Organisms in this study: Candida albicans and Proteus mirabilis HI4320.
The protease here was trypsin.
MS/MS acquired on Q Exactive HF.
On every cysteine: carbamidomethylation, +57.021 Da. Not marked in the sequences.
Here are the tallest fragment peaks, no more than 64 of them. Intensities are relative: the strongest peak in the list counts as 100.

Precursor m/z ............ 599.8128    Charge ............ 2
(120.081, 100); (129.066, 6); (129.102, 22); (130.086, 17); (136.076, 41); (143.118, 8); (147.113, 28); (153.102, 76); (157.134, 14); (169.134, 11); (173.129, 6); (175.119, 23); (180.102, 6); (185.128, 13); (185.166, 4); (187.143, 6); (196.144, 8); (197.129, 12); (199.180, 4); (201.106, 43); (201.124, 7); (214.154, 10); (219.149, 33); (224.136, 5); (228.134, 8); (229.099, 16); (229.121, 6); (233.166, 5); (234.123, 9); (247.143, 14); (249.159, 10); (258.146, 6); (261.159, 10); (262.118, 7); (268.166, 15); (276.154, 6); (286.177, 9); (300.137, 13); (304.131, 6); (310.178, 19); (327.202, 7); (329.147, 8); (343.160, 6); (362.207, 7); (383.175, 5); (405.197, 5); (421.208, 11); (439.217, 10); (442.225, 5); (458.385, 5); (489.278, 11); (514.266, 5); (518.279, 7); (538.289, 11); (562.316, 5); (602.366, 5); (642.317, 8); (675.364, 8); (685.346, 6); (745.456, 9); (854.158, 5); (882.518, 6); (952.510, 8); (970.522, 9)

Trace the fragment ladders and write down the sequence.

Precursor: m/z 599.8128; charge: 2+; neutral mass: 1197.611 Da.

Reading from the C-terminal end, the y series starts at water plus a proton (19.018):
y1 147.113: +128.095 = K
y2 310.178: +163.065 = Y
y3 439.217: +129.039 = E
y4 538.289: +99.072 = V
y5 685.346: +147.057 = F
y 970.522: +285.176 = a stretch that the mass alone does not identify
From: last y ion; to: whole peptide (MH+); difference: 228.10 = maybe D + L/I, or E + V, or M + P, or N + N; order not shown

b-ion ladder, read starting at the N-terminus, from a single proton (1.007):
b2 229.099: +228.092 = maybe D + L/I, or E + V, or M + P, or N + N; order not shown
b3 300.137: +71.038 = A
b5 514.266: +214.129 = maybe L/I + T; order not shown

Putting the steps together: <gap 228.092>A<gap 214.129>FVEYK. This is not a full sequence.

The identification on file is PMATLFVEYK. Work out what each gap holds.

228.092: PM, 228.093 by calculation
214.129: TL, 214.132 by calculation
Total: 1197.610 Da calculated, 1197.611 Da from the precursor.

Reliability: very strong, 99%
Fragment ions: 120.081 = immonium F; 201.106 = a2; 136.076 = immonium Y; 219.149 = internal FV-CO; 147.113 = y1; 129.102 = y1-H2O; 310.178 = y2; 130.086 = y1-NH3; 229.099 = b2; 268.166 = internal ATL-H2O; 247.143 = internal FV; 300.137 = b3; 421.208 = y3-H2O; 538.289 = y4; 261.159 = internal LF; 439.217 = y3; 970.522 = y8; 286.177 = internal ATL; 952.510 = y8-H2O; 362.207 = internal TLF; 685.346 = y5; 304.131 = internal MAT; 514.266 = b5; 233.166 = internal LF-CO; 383.175 = b4-H2O